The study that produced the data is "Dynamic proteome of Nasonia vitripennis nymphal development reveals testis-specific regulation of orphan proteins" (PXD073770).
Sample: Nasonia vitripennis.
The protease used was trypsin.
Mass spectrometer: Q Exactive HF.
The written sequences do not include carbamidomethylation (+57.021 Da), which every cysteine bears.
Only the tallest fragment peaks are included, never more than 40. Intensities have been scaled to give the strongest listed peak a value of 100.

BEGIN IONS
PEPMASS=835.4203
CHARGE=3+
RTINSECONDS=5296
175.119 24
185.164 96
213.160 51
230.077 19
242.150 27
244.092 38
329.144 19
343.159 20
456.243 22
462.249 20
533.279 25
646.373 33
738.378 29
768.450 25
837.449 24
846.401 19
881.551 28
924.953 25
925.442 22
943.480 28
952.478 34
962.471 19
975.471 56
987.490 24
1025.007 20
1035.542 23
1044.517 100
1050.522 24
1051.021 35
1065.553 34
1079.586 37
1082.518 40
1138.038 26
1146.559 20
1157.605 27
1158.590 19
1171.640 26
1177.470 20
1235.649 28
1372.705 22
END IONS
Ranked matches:
1. VLQDVTAEEFHSIM[+15.9949]EILAWTR [high]
Mods: oxidation on M14
Theoretical neutral mass: 2503.2417 Da
Bond coverage: 12 of 20
Neutral mass: 2503.239 Da
Identified fragments: 175.119 -> y1; 185.164 -> a2; 213.160 -> b2; 242.150 -> int(LQ); 244.092 -> int(QD); 343.159 -> int(QDV); 456.243 -> b4; 462.249 -> y3; 533.279 -> y4; 646.373 -> y5; 924.953 -> y15^2; 943.480 -> y16-CH4SO^2; 975.471 -> y16^2; 1025.007 -> y17^2; 1035.542 -> y8; 1050.522 -> y18-CH4SO^2; 1051.021 -> y18-CH4SO^2 13C; 1082.518 -> y18^2; 1138.038 -> y19-NH3^2; 1146.559 -> y19^2; 1171.640 -> y10-CH4SO; 1235.649 -> y10; 1372.705 -> y11
Further peaks fit a co-eluting peptide: DNVFPKPPALIFVIDVSYNNIK/3 at m/z 835.12, with 230.077 -> b2; 329.144 -> b3; 738.378 -> y6; 837.449 -> y7; 952.478 -> y8; 1065.553 -> y9; 1079.586 -> b10